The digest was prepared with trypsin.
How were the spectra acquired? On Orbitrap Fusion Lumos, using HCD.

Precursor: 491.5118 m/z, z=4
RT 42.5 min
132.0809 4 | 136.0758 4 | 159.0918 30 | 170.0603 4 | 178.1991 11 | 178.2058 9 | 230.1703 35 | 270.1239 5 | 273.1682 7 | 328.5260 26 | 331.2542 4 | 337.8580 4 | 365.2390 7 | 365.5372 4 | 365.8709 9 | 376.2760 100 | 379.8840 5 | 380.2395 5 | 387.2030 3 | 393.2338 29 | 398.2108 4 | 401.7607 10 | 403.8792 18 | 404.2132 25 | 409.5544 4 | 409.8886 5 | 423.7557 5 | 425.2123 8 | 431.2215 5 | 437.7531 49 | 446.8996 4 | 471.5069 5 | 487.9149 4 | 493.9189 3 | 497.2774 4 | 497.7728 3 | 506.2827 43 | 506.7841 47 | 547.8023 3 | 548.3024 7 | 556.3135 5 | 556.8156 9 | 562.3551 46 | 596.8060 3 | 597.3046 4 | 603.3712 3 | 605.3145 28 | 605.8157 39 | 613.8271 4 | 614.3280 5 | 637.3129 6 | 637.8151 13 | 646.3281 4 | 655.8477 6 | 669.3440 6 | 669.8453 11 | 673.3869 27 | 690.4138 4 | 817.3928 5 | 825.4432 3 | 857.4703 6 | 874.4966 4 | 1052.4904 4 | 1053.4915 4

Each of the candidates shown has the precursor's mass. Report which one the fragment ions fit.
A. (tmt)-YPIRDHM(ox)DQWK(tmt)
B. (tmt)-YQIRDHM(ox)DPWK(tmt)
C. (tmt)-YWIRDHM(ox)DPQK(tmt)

Option A: (tmt)-YPIRDHM(ox)DQWK(tmt). Matched b and y ion counts: 12 for A, 3 for B and 2 for C.

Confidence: 99%
Annotated peaks: 136.0758 [imm. Y], 159.0918 [imm. W], 230.1703 [intact tag], 273.1682 [y2-17(2+)], 337.8580 [b6(3+)], 365.2390 [a1], 376.2760 [y1], 380.2395 [b4(2+)], 393.2338 [b1], 425.2123 [b8(3+)], 437.7531 [b5(2+)], 497.2774 [b6-18(2+)], 497.7728 [b6-17(2+)], 506.2827 [b6(2+)], 506.7841 [b6(2+) iso1], 562.3551 [y2], 603.3712 [b3], 637.3129 [b8(2+)], 673.3869 [y3-17], 690.4138 [y3], 857.4703 [b5-17], 874.4966 [b5]